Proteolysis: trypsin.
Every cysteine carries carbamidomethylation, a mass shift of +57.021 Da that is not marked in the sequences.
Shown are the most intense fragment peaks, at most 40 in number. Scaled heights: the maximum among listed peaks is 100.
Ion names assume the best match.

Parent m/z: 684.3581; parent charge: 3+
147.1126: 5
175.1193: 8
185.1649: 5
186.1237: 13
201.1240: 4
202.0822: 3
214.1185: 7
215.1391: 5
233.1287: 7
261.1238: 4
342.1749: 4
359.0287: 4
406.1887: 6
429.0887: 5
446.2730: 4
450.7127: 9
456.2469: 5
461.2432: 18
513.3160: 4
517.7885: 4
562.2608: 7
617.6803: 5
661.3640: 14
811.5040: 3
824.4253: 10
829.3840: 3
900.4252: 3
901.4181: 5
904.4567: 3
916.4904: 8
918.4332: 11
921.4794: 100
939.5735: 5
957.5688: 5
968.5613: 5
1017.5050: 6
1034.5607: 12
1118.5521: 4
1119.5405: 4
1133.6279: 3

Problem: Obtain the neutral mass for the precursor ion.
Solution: Applying (m/z − 1.00728) × 3 yields 2050.052 Da.

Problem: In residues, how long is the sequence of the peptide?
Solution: 19 amino acid residues.

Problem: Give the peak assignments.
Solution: 175.12 = y1 +R | 446.27 = y4 +ALS | 661.36 = y6 +SQ | 824.43 = y7 +Y | 921.48 = y8 +P | 461.24 = y8++ | 1034.56 = y9 +L | 517.79 = y9++ | 1133.63 = y10 +V | 214.12 = b2 +NV | 342.17 = b3 +Q | 562.26 = b5 +GY | 918.43 = b9 | 1017.51 = b10 +V | 904.46 = y8-NH3 | 829.38 = b8-H2O | 900.43 = b9-H2O | 186.12 = a2 | 201.12 = int LS | 233.13 = int YP-CO | 261.12 = int YP | 456.25 = int PSTAV

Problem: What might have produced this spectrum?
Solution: {"NVQGYPSTAVLPYSQALSR": "confident, 99%"}

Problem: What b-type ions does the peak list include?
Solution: b2, b3, b5, b9 and b10.